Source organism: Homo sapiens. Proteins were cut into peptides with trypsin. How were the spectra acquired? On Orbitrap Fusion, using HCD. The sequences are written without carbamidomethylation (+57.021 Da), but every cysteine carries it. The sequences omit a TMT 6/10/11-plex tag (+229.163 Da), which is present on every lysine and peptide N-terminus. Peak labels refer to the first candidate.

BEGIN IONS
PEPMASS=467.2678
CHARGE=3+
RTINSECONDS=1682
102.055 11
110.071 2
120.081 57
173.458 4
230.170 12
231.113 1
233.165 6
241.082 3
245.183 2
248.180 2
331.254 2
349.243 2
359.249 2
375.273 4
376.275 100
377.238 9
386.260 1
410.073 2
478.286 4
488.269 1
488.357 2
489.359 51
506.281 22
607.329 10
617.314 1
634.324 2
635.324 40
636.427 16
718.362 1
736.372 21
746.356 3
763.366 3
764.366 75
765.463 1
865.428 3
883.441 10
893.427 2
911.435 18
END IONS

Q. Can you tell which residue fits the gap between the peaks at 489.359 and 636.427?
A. Gap: 147.068 | Match: phenylalanine (F) | Residue mass: 147.068

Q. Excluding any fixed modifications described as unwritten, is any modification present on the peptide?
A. No reportable modification.

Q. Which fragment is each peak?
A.
y1 +K 376.275
y2 +I 489.359
y2(2+) 245.183
y3 +F 636.427
y4 +E 765.463
b1 +F 377.238
b2 +E 506.281
b3 +E 635.324
b4 +E 764.366
b5 +F 911.435
y1-NH3 359.249
b2-H2O 488.269
b3-H2O 617.314
b4-H2O 746.356
b5-H2O 893.427
a1 349.243
a2 478.286
a3 607.329
a4 736.372
a5 883.441
immonium E 102.055
immonium F 120.081
tag ion 230.170

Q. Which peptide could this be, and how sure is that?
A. FEEEFIK (99%)

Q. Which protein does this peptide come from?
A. Sorting nexin-9 (SNX9, Q9Y5X1), residues 319 to 325.

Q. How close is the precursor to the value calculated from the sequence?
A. The calculated value is m/z 467.2673, and the resulting error is +1.1 ppm.

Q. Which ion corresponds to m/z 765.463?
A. The ion y4 accounts for m/z 765.463: the last 4 residues (EFIK), charge 1+.